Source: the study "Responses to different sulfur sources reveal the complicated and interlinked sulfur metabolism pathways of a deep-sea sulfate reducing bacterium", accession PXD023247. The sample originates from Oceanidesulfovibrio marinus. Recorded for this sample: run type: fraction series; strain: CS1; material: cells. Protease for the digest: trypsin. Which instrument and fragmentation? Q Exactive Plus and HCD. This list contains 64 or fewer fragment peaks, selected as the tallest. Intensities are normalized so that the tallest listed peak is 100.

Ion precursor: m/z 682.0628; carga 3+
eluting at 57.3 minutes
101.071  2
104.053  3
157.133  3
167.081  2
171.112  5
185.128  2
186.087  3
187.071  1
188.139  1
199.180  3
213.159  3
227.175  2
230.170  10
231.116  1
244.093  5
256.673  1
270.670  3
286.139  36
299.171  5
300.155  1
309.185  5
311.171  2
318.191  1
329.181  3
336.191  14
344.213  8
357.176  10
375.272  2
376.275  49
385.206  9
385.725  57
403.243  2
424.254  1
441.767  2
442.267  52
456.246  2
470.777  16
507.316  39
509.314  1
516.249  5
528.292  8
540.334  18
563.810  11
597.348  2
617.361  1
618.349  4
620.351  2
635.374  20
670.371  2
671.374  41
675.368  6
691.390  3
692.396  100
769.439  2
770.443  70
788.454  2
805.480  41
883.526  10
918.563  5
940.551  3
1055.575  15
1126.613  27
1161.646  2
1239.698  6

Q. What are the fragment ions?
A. 692.396 [y4]; 770.443 [b5]; 376.275 [y1]; 805.480 [y5]; 671.374 [b4]; 507.316 [y2]; 286.139 [internal LGD]; 1126.613 [b9]; 635.374 [y3]; 540.334 [b3]; 1055.575 [b8]; 883.526 [b6]; 357.176 [internal LGDA]; 230.170 [cleaved tag]; 385.206 [internal VLGD]; 344.213 [b1]; 675.368 [y4-NH3]; 1239.698 [b10]; 171.112 [internal LG]; 244.093 [internal GDA]; 299.171 [internal LGQ]; 918.563 [y6]; 618.349 [y3-NH3]; 186.087 [internal GQ]; 940.551 [b7]; 104.053 [imm(M)]; 213.159 [internal VL]; 199.180 [internal IL-CO]; 157.133 [internal AI-CO]; 788.454 [y5-NH3]; 101.071 [imm(Q)]; 227.175 [internal IL]; 1161.646 [y9]; 403.243 [y5++]; 185.128 [internal AI]; 617.361 [y3-H2O]; 300.155 [internal DAI]; 231.116 [internal VM]; 318.191 [y3++]; 187.071 [internal DA]

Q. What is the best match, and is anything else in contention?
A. [TMT6plex]-NPVMVLGDAILGQMK[TMT6plex] [firm]

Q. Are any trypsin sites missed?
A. Missed sites: 0.

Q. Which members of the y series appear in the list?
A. y1, y2, y3, y4, y5, y6 and y9.

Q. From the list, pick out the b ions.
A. b1, b3, b4, b5, b6, b7, b8, b9 and b10.

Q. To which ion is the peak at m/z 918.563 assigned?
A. Identity of m/z 918.563: y6 - the last 6 residues (ILGQMK), charge 1+.